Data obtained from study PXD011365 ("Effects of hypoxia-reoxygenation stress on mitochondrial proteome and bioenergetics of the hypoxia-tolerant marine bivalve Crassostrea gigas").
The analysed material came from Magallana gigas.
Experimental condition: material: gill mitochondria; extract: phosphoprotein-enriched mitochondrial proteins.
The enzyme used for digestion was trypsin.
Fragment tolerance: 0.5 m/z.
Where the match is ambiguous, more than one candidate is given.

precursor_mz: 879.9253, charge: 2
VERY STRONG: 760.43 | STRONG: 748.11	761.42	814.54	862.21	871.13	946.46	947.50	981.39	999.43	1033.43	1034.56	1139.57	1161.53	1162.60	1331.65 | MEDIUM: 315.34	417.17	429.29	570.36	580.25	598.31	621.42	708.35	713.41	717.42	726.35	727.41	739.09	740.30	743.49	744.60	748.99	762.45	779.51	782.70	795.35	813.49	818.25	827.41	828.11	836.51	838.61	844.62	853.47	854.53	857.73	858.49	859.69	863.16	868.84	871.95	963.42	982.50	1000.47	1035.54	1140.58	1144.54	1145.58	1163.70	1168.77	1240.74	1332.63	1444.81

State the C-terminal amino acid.
It is lysine (K).

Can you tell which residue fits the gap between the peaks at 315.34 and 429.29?
Spacing 113.95 -> asparagine (N), residue mass 114.04.

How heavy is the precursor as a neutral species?
Mass (neutral) 1757.836 Da, computed as (m/z − 1.00728) × 2.

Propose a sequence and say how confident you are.
YTYGIQSWPSFNPAK
Conf.: 99%
Other contenders: nothing close

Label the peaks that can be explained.
760.43 = y7, 761.42 = y7 13C, 1161.53 = y10, 1033.43 = y9, 748.11 = y13²⁺, 946.46 = y8, 1162.60 = y10 13C, 981.39 = b8-H2O, 871.13 = prec-H2O²⁺, 1034.56 = y9 13C, 947.50 = y8 13C, 999.43 = b8, 1331.65 = y12, 982.50 = b8-H2O 13C, 580.25 = b5-H2O, 1144.54 = y10-NH3, 1000.47 = b8 13C, 1332.63 = y12 13C, 813.49 = b7, 726.35 = b6, 1145.58 = y10-NH3 13C, 708.35 = b6-H2O, 598.31 = b5, 795.35 = b7-H2O, 315.34 = y3, 727.41 = b6 13C, 570.36 = a5, 429.29 = y4